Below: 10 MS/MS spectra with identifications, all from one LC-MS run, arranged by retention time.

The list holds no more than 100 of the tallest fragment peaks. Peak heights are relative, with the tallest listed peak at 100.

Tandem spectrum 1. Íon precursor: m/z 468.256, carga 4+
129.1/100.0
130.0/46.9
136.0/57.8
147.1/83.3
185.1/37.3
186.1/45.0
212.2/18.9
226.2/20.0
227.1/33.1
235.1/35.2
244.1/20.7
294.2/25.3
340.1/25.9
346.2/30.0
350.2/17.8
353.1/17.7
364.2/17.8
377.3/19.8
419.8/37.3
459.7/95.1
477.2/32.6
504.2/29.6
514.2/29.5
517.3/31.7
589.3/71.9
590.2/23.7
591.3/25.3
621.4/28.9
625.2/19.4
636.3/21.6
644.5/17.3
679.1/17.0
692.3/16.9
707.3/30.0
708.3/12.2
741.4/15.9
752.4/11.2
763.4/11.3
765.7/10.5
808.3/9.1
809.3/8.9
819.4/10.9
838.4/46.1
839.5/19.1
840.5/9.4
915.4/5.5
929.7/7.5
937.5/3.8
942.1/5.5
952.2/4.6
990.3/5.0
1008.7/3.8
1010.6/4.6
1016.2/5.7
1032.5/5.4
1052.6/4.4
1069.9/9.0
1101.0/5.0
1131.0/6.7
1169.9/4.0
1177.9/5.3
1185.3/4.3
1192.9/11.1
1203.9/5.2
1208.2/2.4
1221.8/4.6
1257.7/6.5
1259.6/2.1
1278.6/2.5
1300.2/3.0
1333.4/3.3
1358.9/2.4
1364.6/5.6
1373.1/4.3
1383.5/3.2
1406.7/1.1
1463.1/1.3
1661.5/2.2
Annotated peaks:
129.1 → y1-H2O
147.1 → y1
838.4 → y7
419.8 → y7^2
235.1 → b2
477.2 → b4
517.3 → b9^2
346.2 → b6^2
514.2 → y4
377.3 → y3
839.5 → y7 isotope
364.2 → b3
679.1 → b12^2
741.4 → y6
819.4 → b7
915.4 → b8-H2O
1032.5 → b9
937.5 → y8
Possible sequences: {"HPELVDKNVPNLHVMK": "99%"}
Molecular formula: C83H136N24O23S
Matched intensity: 36%
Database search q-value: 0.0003
Observed mass: 1868.995 Da

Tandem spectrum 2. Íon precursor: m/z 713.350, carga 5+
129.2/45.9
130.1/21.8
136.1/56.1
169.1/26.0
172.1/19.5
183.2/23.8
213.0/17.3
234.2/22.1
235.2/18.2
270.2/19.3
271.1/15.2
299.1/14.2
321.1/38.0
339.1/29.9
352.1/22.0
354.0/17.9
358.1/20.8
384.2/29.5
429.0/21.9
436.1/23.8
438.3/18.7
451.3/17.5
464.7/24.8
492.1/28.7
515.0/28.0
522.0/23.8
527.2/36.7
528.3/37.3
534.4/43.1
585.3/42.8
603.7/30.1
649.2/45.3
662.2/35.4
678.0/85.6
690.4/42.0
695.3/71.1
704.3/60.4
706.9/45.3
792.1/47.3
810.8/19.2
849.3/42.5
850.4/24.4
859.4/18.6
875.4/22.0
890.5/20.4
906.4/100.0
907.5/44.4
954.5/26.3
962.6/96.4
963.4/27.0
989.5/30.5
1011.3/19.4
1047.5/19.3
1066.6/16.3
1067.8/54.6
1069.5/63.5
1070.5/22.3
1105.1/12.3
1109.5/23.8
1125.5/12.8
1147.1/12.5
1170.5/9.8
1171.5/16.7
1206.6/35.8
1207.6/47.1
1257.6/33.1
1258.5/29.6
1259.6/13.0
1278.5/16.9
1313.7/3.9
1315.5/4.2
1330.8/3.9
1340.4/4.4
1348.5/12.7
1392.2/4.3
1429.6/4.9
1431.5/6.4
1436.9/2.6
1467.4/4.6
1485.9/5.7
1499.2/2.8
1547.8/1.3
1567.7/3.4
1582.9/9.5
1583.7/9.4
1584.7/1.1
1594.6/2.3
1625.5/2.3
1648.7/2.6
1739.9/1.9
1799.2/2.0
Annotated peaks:
962.6 → y19^2
136.1 → immonium Y
1067.8 → y21^2
792.1 → y15^2
129.2 → y1-H2O
585.3 → y5
849.3 → b18^2
690.4 → b6
527.2 → b5
1206.6 → y11
989.5 → b10
603.7 → y11^2
1109.5 → y10
875.4 → b8
438.3 → b8^2
1125.5 → b12-H2O
1348.5 → y13
1582.9 → y15
1583.7 → y15 isotope
1485.9 → y14
1429.6 → b15
1315.5 → b14
Possible sequences: {"NRNAAYGQGGGPDGNPLGGVQPHAAPGNESHPVLEK": "99%"}
Molecular formula: C151H232N50O51
Matched intensity: 30%
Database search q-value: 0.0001
Protein's organism: Xenopus laevis
Observed mass: 3561.714 Da

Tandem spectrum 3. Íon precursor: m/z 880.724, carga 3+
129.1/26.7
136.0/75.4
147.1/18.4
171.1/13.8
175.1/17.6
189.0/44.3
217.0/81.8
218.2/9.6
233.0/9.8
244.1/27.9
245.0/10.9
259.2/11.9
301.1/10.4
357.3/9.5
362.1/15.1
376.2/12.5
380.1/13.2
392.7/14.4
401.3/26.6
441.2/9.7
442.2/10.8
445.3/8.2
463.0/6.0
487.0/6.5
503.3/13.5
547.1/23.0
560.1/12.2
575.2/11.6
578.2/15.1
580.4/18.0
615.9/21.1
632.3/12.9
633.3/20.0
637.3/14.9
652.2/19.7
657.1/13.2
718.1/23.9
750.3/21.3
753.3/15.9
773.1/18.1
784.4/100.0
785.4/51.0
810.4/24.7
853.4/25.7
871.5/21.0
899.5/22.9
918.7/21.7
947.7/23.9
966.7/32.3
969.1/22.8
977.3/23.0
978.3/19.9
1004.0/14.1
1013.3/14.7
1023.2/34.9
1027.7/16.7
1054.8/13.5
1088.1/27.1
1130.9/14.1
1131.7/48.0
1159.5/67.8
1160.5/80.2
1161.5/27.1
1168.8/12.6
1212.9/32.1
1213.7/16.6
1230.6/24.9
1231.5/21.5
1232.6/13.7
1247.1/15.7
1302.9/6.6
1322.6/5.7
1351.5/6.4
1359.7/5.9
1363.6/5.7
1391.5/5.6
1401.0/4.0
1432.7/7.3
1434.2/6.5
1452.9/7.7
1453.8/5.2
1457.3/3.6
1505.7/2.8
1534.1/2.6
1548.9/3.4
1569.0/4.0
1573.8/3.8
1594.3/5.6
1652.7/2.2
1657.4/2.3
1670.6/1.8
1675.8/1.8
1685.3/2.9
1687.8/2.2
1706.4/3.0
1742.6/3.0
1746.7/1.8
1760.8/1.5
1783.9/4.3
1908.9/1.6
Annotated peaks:
784.4 → y7
217.0 → b2
136.0 → immonium Y
1159.5 → y10
785.4 → y7 isotope
189.0 → a2
1023.2 → y18^2
966.7 → y17^2
1212.9 → y21^2
401.3 → y3
1230.6 → y11
977.3 → b17^2
899.5 → y8
1231.5 → y11 isotope
615.9 → y11^2
871.5 → b15^2
580.4 → y10^2
175.1 → y1
578.2 → b5-H2O
362.1 → b3-H2O
392.7 → y7^2
1130.9 → y20^2
380.1 → b3
1687.8 → y15
Possible sequences: {"SEYSEIDEEEAQAPYDPTGKPER": "99%"}
Molecular formula: C112H166N28O46
Matched intensity: 45%
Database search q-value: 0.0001
Protein's organism: Xenopus laevis
Observed mass: 2639.150 Da

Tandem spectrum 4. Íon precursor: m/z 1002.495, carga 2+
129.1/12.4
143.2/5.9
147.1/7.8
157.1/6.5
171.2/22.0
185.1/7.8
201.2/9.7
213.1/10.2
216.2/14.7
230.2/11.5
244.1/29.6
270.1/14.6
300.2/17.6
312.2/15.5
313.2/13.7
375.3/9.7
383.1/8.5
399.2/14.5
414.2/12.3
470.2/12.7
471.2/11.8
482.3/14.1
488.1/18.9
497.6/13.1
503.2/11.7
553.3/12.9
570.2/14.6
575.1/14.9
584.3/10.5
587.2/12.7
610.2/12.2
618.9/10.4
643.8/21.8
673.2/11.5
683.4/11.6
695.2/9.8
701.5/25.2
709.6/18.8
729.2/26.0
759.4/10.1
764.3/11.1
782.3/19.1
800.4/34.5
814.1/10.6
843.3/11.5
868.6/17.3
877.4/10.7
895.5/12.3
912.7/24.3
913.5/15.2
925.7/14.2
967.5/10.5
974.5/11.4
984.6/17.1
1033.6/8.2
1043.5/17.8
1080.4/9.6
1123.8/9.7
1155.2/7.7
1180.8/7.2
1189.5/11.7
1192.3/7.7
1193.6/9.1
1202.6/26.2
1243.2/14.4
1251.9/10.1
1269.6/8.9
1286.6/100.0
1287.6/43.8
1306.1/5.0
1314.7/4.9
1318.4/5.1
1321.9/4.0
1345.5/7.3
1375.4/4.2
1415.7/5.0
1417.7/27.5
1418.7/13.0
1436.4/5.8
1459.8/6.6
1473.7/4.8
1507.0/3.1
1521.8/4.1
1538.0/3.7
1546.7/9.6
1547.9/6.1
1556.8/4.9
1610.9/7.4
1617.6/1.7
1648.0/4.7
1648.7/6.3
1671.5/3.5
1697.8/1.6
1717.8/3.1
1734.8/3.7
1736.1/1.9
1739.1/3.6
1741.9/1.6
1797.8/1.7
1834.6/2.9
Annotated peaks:
1286.6 → y12
1287.6 → y12 isotope
244.1 → y2
1417.7 → y13
171.2 → b2
643.8 → y12^2
709.6 → y13^2
575.1 → y5
270.1 → b3
1418.7 → y13 isotope
587.2 → b6
129.1 → y1-H2O
1189.5 → y11
843.3 → y8-NH3
974.5 → y9
759.4 → y7
375.3 → y3
1546.7 → y14
1269.6 → y12-NH3
147.1 → y1
1547.9 → y14 isotope
143.2 → a2
1734.8 → y16
1717.8 → y16-NH3
Possible sequences: {"VAVSTEMPSQNTALAEMPK": "99%"}
Molecular formula: C84H142N22O30S2
Matched intensity: 35%
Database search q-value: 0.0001
Protein's organism: Xenopus laevis
Observed mass: 2002.975 Da

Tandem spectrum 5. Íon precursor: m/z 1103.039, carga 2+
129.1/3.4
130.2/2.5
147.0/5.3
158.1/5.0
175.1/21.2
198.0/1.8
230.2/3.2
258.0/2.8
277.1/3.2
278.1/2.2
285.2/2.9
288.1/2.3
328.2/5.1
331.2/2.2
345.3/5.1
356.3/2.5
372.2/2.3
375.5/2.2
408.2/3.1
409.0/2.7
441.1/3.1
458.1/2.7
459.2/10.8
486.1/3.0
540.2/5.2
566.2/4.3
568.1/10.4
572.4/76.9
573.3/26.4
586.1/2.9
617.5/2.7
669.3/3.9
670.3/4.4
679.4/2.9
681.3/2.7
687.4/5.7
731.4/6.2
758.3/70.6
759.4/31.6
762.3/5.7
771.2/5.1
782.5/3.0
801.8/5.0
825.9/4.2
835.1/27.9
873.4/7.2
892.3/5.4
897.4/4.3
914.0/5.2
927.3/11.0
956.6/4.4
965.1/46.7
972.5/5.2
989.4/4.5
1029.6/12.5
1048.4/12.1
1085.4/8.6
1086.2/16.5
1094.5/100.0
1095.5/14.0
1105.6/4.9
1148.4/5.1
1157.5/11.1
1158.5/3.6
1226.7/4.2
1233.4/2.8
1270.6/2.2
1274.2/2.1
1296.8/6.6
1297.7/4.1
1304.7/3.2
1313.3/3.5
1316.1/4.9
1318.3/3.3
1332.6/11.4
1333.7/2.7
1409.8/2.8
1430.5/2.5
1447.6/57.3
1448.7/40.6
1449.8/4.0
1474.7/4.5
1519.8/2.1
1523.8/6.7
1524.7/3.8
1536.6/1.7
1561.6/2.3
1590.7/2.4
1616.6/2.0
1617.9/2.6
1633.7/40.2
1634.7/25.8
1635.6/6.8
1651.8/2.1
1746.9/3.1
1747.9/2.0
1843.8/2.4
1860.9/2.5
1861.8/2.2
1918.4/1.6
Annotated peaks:
572.4 → y5
758.3 → y7
1447.6 → b12
965.1 → y17^2
1448.7 → b12 isotope
1633.7 → b14
759.4 → y7 isotope
835.1 → y15^2
573.3 → y5 isotope
1634.7 → b14 isotope
175.1 → y1
1029.6 → y10 or y18^2
1048.4 → b8
1332.6 → b11
1157.5 → y11
459.2 → y4
873.4 → y8
1523.8 → y14-NH3
687.4 → y6
762.3 → b6-NH3
892.3 → b7
972.5 → y9
328.2 → y3-NH3
345.3 → y3
158.1 → y1-NH3
670.3 → y6-NH3
669.3 → y6-H2O
1524.7 → y14-NH3 isotope
277.1 → b2
408.2 → b3
1746.9 → b15
1409.8 → y13-NH3
1333.7 → b11 isotope
1430.5 → b12-NH3
1860.9 → b16
1843.8 → b16-NH3
288.1 → y2
1861.8 → b16 isotope
1651.8 → y15-NH3
1747.9 → b15 isotope
1616.6 → b14-NH3
Possible sequences: {"FEMEQNLRQGVDADINGLR": "99%"}
Molecular formula: C92H149N29O32S
Matched intensity: 64%
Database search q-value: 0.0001
Protein's organism: Homo sapiens
Observed mass: 2204.063 Da

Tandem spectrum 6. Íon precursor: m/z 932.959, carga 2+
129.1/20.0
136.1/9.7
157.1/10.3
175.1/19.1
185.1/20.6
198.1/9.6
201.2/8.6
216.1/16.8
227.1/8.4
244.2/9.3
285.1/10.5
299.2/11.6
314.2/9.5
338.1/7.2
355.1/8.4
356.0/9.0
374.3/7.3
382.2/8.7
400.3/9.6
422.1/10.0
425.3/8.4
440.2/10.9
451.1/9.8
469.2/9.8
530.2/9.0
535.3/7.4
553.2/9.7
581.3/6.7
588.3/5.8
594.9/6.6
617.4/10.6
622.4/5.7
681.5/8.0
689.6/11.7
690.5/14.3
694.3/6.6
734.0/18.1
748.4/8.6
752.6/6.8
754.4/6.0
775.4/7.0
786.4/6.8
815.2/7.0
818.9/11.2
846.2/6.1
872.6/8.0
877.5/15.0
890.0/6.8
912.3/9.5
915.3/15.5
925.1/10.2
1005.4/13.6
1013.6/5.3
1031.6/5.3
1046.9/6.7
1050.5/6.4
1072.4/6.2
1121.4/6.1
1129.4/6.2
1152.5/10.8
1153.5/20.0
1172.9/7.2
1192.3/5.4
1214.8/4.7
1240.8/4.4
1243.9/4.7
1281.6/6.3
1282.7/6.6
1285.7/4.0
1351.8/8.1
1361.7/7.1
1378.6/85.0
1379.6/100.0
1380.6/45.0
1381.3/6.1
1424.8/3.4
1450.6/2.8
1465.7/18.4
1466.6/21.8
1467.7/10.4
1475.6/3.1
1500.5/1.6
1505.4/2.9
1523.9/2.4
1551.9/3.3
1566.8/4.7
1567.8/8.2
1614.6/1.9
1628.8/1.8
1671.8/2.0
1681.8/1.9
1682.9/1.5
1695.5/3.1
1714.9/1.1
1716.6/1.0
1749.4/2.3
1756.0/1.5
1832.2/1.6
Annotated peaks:
1378.6 → y11
185.1 → b2
175.1 → y1
1465.7 → y12
877.5 → y7
1005.4 → y8
299.2 → b3
1152.5 → y9
617.4 → y5
157.1 → a2 or y1-H2O
469.2 → b5-H2O
400.3 → b4
530.2 → y4
382.2 → b4-H2O
748.4 → y6
1361.7 → y11-NH3
1281.6 → y10
1566.8 → y13
Possible sequences: {"LANTSPEFQEMSLLER": "99%"}
Molecular formula: C80H129N21O28S
Matched intensity: 28%
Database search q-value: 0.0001
Observed mass: 1863.903 Da

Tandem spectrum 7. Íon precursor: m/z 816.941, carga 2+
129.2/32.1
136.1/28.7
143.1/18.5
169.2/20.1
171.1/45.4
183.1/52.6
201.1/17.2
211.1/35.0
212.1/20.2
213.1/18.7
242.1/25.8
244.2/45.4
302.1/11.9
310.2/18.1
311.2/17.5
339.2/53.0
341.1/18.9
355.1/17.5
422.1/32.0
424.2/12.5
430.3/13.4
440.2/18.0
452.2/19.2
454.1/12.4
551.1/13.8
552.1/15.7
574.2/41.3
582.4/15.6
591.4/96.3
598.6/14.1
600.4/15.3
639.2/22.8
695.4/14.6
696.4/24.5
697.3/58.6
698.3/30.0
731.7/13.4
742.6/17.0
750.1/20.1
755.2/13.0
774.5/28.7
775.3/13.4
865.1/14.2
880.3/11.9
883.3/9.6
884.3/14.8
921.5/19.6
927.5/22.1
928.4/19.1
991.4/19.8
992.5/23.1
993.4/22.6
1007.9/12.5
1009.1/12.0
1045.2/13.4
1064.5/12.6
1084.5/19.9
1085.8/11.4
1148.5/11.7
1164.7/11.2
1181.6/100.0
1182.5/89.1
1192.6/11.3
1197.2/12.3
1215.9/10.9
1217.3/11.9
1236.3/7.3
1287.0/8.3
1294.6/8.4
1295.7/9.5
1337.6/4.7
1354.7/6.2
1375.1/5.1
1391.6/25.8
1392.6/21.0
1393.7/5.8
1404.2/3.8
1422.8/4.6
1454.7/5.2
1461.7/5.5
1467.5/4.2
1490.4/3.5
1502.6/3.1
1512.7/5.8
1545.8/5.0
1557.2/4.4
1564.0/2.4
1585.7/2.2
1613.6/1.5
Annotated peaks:
1181.6 → y10
591.4 → y10^2
1182.5 → y10 isotope
697.3 → y6
339.2 → b4
244.2 → y2
171.1 → b2
129.2 → y1-H2O
698.3 → y6 isotope
242.1 → b3
1391.6 → y12
696.4 → y12^2
1392.6 → y12 isotope
1084.5 → y9
452.2 → b5
143.1 → a2
582.4 → y5-H2O or y10-H2O^2
600.4 → y5
424.2 → a5
883.3 → y7
1294.6 → y11
Possible sequences: {"GLAPLPSNWPENLPK": "99%"}
Molecular formula: C76H117N19O21
Matched intensity: 44%
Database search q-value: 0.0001
Observed mass: 1631.867 Da

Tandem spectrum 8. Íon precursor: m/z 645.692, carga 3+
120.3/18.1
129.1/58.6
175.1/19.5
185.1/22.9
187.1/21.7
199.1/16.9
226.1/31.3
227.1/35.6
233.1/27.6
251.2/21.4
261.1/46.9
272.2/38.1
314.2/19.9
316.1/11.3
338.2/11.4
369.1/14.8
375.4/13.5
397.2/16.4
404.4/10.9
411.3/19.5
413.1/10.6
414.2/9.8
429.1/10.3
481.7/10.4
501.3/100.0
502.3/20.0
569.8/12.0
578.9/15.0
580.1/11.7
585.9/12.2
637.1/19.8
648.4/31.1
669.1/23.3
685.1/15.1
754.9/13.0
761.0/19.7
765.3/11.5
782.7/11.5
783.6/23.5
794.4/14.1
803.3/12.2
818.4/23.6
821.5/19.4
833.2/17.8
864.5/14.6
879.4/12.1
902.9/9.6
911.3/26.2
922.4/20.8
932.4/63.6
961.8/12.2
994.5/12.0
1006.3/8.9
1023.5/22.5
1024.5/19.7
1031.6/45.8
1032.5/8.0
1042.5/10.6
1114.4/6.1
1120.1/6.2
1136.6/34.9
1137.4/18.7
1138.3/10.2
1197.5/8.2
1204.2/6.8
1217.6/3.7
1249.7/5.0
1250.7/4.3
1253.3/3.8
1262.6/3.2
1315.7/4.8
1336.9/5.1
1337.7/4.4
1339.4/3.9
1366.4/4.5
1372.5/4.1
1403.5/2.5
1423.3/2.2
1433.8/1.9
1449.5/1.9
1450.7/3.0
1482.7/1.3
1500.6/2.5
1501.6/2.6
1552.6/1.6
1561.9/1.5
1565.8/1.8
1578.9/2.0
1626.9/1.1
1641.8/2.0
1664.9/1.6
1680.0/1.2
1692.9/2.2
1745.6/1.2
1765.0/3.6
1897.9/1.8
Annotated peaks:
129.1 → y1-H2O
272.2 → b3
1136.6 → y11
669.1 → y13^2
1023.5 → y10
922.4 → y9
411.3 → y8^2 or y12-H2O^3
821.5 → y8
1137.4 → y11 isotope
803.3 → y8-H2O
1114.4 → b11
1336.9 → y13
1249.7 → y12
1337.7 → y13 isotope
1250.7 → y12 isotope
1561.9 → b16
Possible sequences: {"TGIVDISILTTGMSATARK": "90%"}
Molecular formula: C82H147N23O28S
Matched intensity: 21%
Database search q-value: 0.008
Observed mass: 1934.054 Da

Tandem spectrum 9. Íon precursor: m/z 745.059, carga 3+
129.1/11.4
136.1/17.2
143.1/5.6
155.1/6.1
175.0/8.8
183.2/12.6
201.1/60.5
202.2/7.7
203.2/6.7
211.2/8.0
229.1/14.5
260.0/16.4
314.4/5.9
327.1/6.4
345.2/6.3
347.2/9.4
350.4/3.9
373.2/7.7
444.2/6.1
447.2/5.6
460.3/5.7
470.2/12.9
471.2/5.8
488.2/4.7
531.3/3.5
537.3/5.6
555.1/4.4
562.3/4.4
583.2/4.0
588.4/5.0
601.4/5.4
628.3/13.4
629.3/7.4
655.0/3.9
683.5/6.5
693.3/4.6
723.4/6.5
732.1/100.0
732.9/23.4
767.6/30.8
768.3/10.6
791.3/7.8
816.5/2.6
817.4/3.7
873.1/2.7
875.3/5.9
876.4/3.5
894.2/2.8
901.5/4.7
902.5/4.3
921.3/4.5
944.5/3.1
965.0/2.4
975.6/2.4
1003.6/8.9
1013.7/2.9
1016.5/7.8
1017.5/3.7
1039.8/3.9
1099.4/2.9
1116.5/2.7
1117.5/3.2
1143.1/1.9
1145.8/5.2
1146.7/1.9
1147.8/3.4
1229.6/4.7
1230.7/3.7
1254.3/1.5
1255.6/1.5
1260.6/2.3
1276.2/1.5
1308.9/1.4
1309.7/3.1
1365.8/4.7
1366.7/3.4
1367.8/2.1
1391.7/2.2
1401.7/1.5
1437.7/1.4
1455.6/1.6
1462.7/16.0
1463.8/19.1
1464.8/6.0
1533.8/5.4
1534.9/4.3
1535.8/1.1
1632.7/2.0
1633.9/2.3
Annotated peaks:
732.1 → y13^2
201.1 → a2
767.6 → y14^2
136.1 → immonium Y
1462.7 → y13
229.1 → b2
470.2 → b5-H2O
129.1 → y1-H2O
347.2 → y3
211.2 → b2-H2O
1016.5 → y9
460.3 → y4
1533.8 → y14
588.4 → y5
488.2 → b5
1365.8 → y12
901.5 → y8
1534.9 → y14 isotope
583.2 → b6-H2O
655.0 → y11^2
1017.5 → y9 isotope
1366.7 → y12 isotope
1633.9 → y15 isotope
1632.7 → y15
Possible sequences: {"EVSDGIVAPGYEDEALKILSK": "99%"}
Molecular formula: C99H161N23O35
Matched intensity: 50%
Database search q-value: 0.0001
Observed mass: 2232.155 Da

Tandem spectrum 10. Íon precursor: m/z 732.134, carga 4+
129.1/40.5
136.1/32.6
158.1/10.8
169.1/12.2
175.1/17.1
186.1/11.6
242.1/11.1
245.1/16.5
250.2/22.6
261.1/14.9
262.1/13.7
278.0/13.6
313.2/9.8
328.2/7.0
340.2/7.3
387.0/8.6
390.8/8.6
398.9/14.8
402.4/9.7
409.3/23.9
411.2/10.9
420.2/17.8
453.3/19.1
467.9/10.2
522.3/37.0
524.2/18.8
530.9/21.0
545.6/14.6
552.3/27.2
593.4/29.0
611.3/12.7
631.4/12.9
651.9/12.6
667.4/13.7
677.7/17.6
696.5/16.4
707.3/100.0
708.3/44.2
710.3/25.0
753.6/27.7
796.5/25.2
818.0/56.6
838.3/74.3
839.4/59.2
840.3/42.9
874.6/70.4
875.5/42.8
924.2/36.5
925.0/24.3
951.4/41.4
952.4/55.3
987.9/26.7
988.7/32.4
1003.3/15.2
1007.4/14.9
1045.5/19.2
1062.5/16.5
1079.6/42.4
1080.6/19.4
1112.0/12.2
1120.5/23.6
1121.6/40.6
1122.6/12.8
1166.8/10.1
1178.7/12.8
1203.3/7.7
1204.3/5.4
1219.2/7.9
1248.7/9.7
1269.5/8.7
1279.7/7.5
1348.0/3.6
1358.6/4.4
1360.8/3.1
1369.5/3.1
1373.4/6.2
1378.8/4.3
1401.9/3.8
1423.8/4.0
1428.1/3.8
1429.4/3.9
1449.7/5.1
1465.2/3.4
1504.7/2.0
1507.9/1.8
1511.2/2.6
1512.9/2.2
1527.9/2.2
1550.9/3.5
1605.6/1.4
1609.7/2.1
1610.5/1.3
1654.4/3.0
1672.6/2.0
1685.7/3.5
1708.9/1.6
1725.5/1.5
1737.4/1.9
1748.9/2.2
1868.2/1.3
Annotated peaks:
707.3 → y6
838.3 → y7
874.6 → b16^2
818.0 → b15^2
708.3 → y6 isotope
1079.6 → y9
951.4 → y8
522.3 → y4
924.2 → b17^2
593.4 → y5
552.3 → b5
987.9 → b18^2
710.3 → b7
409.3 → y3
1120.5 → b11
1080.6 → y9 isotope
453.3 → b4
524.2 → a5
175.1 → y1
1062.5 → y9-NH3
245.1 → y2-NH3
696.5 → y18^3
1007.4 → b10
545.6 → b15^3
1178.7 → y10
158.1 → y1-NH3
1248.7 → b12
1401.9 → y12-H2O
1360.8 → b13-NH3
Possible sequences: {"LSDHVGTEPALKEEQIVQLMNAIFSR": "99%"}
Molecular formula: C128H209N35O41S
Matched intensity: 49%
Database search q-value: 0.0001
Observed mass: 2924.507 Da

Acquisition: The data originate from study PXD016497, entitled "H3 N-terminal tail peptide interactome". The sample was sourced from Xenopus laevis. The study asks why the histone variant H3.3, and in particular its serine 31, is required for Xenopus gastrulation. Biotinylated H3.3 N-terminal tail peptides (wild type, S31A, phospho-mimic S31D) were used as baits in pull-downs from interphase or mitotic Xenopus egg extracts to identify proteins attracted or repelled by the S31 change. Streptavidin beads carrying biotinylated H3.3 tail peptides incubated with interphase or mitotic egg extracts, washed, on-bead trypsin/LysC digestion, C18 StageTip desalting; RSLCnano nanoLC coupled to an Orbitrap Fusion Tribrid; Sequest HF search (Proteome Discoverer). The protease here was trypsin. Fragmentation technique: HCD. Low-resolution MS/MS; allow 0.5 m/z on fragment masses.